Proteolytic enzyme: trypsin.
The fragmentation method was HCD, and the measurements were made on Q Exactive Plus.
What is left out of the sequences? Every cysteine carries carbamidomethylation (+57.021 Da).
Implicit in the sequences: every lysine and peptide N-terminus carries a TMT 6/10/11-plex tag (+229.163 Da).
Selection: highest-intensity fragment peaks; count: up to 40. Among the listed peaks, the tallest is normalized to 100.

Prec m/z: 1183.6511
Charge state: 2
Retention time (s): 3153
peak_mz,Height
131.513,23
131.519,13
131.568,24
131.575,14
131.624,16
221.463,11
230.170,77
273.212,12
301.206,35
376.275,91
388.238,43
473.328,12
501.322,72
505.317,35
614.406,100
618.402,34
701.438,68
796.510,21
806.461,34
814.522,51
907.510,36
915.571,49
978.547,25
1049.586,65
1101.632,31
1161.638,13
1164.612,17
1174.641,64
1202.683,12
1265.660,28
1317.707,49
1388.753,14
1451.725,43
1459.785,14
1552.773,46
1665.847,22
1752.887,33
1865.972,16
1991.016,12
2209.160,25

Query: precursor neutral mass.
2365.288 Da, where the mass equals 2 times (m/z − 1.00728).

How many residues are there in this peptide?
19 residues in total.

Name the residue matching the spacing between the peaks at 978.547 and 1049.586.
Observed difference: 71.039. Matching residue: alanine (A). Residue mass: 71.037.

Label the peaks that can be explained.
376.275: y1 +K; 505.317: y2 +E; 618.402: y3 +L; 806.461: y5 +GM; 907.510: y6 +T; 978.547: y7 +A; 1049.586: y8 +A; 1164.612: y9 +D; 1265.660: y10 +T; 1451.725: y12 +GE; 1552.773: y13 +T; 1665.847: y14 +L; 1752.887: y15 +S; 1865.972: y16 +L; 301.206: b1 +A; 388.238: b2 +S; 501.322: b3 +L; 614.406: b4 +L; 701.438: b5 +S; 814.522: b6 +L; 915.571: b7 +T; 1101.632: b9 +GE; 1202.683: b10 +T; 1317.707: b11 +D; 1388.753: b12 +A; 1459.785: b13 +A; 1991.016: b18; 796.510: b6-H2O; 273.212: a1; 473.328: a3; 1174.641: p-H2O++; 230.170: tag ion

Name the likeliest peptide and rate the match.
ASLLSLTGETDAATGMLEK (secure, 99%)

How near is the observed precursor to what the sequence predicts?
The m/z calculates to 1183.6481, so the error is +2.5 ppm.

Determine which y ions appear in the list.
y1, y2, y3, y5, y6, y7, y8, y9, y10, y12, y13, y14, y15 and y16.

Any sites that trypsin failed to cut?
No missed sites.